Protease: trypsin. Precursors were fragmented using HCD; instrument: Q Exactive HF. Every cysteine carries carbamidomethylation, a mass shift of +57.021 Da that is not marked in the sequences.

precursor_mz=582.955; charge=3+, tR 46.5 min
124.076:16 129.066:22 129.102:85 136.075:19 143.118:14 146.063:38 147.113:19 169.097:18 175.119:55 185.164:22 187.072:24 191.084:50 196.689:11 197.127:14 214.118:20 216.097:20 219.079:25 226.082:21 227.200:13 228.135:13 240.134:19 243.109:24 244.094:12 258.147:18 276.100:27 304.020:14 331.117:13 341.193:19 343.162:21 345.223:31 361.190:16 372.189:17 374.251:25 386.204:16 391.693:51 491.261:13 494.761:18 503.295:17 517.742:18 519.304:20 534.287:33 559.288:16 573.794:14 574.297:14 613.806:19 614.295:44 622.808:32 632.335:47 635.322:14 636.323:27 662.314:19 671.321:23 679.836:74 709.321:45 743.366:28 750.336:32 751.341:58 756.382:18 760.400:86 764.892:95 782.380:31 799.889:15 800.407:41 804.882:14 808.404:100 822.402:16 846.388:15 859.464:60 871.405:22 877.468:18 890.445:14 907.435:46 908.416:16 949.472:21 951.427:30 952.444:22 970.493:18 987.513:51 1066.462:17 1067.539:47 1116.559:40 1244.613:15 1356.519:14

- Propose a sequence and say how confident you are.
  * MSGLNQEQVQEEAKR - very strong

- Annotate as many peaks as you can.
  y1 = 175.12, y3 = 374.25, y4 = 503.30, y5 = 632.34, y6 = 760.40, y7 = 859.46, y8 = 987.51, y9 = 1116.56, y10 = 1244.61, y10++ = 622.81, y11++ = 679.84, y13++ = 764.89, y14++ = 808.40, b2 = 219.08, b3 = 276.10, y6-NH3 = 743.37, y6-NH3++ = 372.19, y8-NH3 = 970.49, y10-H2O++ = 613.81, y10-NH3++ = 614.30, y11-NH3++ = 671.32, y13-NH3++ = 756.38, y14-NH3++ = 799.89, a2 = 191.08, int(LN) = 228.14, int(SGL-H2O) = 240.13, int(NQ) = 243.11, int(SGL) = 258.15